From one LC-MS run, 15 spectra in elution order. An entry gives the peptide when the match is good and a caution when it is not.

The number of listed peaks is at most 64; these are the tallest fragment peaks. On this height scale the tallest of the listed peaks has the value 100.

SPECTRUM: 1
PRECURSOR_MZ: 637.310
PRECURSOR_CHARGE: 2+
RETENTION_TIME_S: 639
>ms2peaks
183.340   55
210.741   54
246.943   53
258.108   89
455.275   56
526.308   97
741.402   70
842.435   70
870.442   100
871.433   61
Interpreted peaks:
258.108	y2-H2O
455.275	b4
526.308	b5
741.402	b7
870.442	b8
Rank 1: RNALASQEQQE
Estimated probability: 90%
Formula: C50H84N18O21
Theoretical neutral mass: 1272.6058 Da
Matched intensity: 58%
Bonds covered: 4 of 10
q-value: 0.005

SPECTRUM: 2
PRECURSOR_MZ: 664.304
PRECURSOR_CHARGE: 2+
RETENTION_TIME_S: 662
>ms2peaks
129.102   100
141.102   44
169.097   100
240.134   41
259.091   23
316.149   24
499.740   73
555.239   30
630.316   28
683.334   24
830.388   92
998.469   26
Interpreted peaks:
141.102	internal AP-CO
169.097	internal AP
240.134	internal APA
259.091	b2
316.149	y3
499.740	y10^2+
555.239	internal PAAEGE
630.316	y6
830.388	y8
998.469	y10
Rank 1: EEAPAAEGEKPAE
Estimated probability: 90%
Formula: C55H86N14O24
Theoretical neutral mass: 1326.5939 Da
Matched intensity: 79%
Bonds covered: 5 of 12
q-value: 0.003

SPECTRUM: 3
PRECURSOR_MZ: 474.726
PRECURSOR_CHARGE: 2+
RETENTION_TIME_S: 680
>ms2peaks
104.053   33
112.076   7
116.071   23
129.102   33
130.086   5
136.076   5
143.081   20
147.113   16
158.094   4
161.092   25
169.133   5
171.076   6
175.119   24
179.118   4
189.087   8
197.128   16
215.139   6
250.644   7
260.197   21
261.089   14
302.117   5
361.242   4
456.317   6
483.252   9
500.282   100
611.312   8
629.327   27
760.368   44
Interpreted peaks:
104.053	M immonium
158.094	y1-NH3
161.092	a2
169.133	internal PV-CO
171.076	b2-H2O
175.119	y1
189.087	b2
197.128	internal PV
250.644	y4^2+
261.089	internal ME
302.117	b3-H2O
483.252	y4-NH3
500.282	y4
611.312	y5-H2O
629.327	y5
760.368	y6
Rank 1: STMEPVER
Estimated probability: 85%
Competing matches: something else, probability 15%
Formula: C38H65N11O15S
Theoretical neutral mass: 947.4382 Da
Matched intensity: 69%
Bonds covered: 4 of 7
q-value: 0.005

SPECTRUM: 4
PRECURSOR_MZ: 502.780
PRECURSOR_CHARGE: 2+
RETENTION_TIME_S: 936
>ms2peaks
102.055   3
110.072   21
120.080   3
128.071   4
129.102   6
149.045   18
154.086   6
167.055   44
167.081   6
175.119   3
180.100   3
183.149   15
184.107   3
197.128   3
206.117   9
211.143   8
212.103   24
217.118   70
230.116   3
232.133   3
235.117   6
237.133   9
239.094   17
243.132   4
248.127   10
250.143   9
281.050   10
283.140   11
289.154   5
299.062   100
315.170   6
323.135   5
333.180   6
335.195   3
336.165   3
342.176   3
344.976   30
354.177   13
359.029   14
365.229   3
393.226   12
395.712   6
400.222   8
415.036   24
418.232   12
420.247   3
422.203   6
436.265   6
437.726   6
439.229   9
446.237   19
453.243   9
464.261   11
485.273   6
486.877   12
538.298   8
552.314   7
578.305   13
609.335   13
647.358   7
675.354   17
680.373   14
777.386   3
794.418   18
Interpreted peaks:
175.119	y1
183.149	a2
211.143	b2
437.726	y8-NH3^2+
446.237	y8^2+
453.243	b5
552.314	y4
777.386	y7-NH3
794.418	y7
Rank 1: LPAGNYTLR
Estimated probability: 45%
Competing matches: something else, probability 55%

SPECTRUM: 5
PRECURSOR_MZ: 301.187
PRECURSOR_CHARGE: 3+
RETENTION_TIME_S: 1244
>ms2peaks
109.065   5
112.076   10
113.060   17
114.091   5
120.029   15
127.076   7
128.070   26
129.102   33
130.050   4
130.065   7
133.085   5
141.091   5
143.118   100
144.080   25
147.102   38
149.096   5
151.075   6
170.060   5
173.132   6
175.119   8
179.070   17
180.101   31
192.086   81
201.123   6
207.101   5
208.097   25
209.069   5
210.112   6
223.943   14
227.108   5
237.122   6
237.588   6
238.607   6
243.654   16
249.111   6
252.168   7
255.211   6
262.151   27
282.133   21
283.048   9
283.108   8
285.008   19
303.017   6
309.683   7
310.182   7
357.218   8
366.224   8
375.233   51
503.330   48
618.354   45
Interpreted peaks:
143.118	a2
175.119	y1
243.654	y4-NH3^2+
252.168	y4^2+
262.151	y2
309.683	y5^2+
366.224	y6^2+
375.233	y3
503.330	y4
618.354	y5
Rank 1: GILDKLSR
Estimated probability: 98%
Formula: C39H72N12O12
Theoretical neutral mass: 900.5393 Da
Matched intensity: 38%
Bonds covered: 6 of 7
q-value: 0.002

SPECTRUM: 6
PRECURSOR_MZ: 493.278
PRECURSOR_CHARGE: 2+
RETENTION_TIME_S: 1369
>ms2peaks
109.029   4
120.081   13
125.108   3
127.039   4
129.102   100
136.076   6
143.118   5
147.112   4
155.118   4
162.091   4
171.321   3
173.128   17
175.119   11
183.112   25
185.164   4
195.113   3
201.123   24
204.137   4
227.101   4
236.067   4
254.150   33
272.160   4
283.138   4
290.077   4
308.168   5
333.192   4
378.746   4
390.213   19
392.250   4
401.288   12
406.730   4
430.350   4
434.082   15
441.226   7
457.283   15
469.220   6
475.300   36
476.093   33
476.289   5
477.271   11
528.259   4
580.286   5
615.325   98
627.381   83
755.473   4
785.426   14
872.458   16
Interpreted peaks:
129.102	y1-H2O
147.112	y1
173.128	a2
183.112	b2-H2O
201.123	b2
254.150	b3-H2O
272.160	b3
283.138	internal PQG
308.168	y5^2+
333.192	y2
390.213	y3
469.220	internal PQGW
615.325	y5
785.426	y7
872.458	y8
Rank 1: LSAVPQGWK
Estimated probability: 98%
Formula: C46H72N12O12
Theoretical neutral mass: 984.5393 Da
Matched intensity: 53%
Bonds covered: 7 of 8
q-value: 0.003

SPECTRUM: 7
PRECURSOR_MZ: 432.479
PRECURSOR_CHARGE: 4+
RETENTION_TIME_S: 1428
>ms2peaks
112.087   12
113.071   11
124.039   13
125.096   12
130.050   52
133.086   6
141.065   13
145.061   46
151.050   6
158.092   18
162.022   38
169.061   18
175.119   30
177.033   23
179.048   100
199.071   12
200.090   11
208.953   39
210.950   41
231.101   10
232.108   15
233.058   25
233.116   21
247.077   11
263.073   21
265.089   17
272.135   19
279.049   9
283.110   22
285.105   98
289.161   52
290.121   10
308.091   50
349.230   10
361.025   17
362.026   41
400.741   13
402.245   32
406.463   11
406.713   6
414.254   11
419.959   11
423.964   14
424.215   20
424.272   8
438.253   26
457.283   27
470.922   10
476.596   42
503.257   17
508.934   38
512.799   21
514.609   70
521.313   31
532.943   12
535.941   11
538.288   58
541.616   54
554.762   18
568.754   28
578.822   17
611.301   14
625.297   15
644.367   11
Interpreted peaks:
112.087	R-NH3 immonium
158.092	a2
169.061	b2-NH3
175.119	y1
272.135	a3
289.161	y2
400.741	y6^2+
402.245	y3
438.253	y10^3+
457.283	y7^2+
476.596	y11^3+
512.799	y8-NH3^2+
514.609	y12^3+
521.313	y8^2+
538.288	y13^3+
578.822	y9^2+
644.367	y5
Rank 1: NANDRDQIREILNR
Estimated probability: 99%
Formula: C69H119N27O25
Theoretical neutral mass: 1725.8870 Da
Matched intensity: 31%
Bonds covered: 12 of 13
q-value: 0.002

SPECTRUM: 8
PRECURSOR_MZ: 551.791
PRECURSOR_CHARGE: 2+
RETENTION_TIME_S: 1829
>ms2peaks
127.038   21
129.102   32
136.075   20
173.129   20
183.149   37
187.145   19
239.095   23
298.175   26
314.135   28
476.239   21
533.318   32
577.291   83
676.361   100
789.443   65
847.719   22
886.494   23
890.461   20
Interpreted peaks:
298.175	internal SPL
314.135	b3
476.239	y4
577.291	y5
676.361	y6
789.443	y7
886.494	y8
Rank 1: [Acetyl]-SSPLVTEATR
Estimated probability: 95%
Formula: C46H79N13O18
Theoretical neutral mass: 1101.5666 Da
Matched intensity: 59%
Bonds covered: 5 of 9
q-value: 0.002

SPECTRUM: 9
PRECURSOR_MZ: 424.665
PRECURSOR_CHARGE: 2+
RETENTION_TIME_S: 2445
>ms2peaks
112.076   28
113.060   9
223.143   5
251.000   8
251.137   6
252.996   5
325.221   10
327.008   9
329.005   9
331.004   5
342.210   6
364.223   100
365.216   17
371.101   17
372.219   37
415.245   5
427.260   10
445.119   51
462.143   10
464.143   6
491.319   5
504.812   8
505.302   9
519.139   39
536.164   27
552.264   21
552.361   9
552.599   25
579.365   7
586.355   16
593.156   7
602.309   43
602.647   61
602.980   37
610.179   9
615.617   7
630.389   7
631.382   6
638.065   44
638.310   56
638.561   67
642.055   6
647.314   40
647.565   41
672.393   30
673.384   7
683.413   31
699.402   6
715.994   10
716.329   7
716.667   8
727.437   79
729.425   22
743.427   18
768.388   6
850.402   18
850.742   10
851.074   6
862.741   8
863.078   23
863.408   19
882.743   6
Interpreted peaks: nothing assigned
Rank 1: unknown

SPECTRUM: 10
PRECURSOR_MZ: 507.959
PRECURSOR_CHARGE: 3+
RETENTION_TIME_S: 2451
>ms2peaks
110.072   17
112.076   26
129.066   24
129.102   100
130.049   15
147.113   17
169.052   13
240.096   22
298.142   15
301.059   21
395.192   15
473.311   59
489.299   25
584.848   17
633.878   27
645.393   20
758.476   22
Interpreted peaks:
129.102	y1-H2O
147.113	y1
240.096	b2-NH3
298.142	internal PAE
395.192	internal PPAE
584.848	y10^2+
645.393	y5
758.476	y6
Rank 1: QQPPAELLEQLKK
Estimated probability: 90%
Formula: C68H116N18O21
Theoretical neutral mass: 1520.8562 Da
Matched intensity: 50%
Bonds covered: 4 of 12
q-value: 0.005

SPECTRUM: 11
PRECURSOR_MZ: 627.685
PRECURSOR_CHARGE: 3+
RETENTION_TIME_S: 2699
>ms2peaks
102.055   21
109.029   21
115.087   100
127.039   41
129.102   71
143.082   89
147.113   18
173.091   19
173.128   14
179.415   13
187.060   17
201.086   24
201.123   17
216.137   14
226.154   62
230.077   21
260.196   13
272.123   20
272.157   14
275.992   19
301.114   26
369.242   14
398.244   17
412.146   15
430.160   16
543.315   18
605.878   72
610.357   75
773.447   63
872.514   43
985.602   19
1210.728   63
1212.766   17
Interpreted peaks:
102.055	E immonium
115.087	a2
129.102	y1-H2O
143.082	b2
147.113	y1
173.091	internal AE-CO
201.086	internal AE
226.154	internal PK
230.077	internal ND
260.196	y2
272.123	b3
301.114	internal AND
605.878	y11^2+
773.447	y7
872.514	y8
985.602	y9
1210.728	y11
Rank 1: AAEANDVPKLVSVQQAIK
Estimated probability: 90%
Formula: C82H141N23O27
Theoretical neutral mass: 1880.0367 Da
Matched intensity: 69%
Bonds covered: 8 of 17
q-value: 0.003

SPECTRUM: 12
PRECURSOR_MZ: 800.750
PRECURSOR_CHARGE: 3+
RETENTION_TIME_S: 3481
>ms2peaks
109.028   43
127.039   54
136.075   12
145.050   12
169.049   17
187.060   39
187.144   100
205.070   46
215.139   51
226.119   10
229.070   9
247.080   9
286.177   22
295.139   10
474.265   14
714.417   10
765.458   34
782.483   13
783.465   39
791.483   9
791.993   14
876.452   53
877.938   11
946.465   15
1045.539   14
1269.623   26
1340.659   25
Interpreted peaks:
136.075	Y immonium
187.144	a2
215.139	b2
226.119	internal PQ
286.177	b3
474.265	y4
876.452	y16^2+
946.465	y8
1045.539	y9
1269.623	y11
1340.659	y12
Rank 1: TLAYSLPQSVASHVNMVQPTTR
Estimated probability: 90%
Formula: C104H170N30O33S
Theoretical neutral mass: 2399.2267 Da
Matched intensity: 48%
Bonds covered: 8 of 21
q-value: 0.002

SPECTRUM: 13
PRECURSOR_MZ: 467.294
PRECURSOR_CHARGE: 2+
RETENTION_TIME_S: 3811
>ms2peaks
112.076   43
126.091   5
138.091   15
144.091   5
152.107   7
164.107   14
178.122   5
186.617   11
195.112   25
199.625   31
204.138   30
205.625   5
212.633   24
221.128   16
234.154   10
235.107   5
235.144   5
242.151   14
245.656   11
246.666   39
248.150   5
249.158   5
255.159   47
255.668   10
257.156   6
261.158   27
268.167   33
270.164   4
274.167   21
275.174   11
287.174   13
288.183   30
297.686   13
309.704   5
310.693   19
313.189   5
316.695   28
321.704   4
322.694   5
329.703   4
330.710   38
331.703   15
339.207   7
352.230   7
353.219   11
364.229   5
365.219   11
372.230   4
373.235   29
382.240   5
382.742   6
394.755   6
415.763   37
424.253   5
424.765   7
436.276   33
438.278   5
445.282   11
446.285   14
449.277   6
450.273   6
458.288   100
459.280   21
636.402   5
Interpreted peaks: nothing assigned
Rank 1: not identified

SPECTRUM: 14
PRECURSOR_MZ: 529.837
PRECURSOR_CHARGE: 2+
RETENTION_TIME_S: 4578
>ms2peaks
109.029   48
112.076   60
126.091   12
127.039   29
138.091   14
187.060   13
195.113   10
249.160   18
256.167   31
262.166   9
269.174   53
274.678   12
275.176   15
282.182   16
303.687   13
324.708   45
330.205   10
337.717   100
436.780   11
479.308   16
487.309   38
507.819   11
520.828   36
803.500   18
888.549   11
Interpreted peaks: nothing assigned
Rank 1: unknown

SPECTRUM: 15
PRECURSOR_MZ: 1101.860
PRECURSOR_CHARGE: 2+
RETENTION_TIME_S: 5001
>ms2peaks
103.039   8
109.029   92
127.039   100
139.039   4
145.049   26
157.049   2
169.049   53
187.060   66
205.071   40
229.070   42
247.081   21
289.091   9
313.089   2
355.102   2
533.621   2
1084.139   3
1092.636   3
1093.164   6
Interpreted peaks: nothing assigned
Rank 1: unknown

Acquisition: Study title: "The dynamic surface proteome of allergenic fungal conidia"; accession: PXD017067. The enzyme used for digestion was trypsin. Instrument of acquisition: Q Exactive.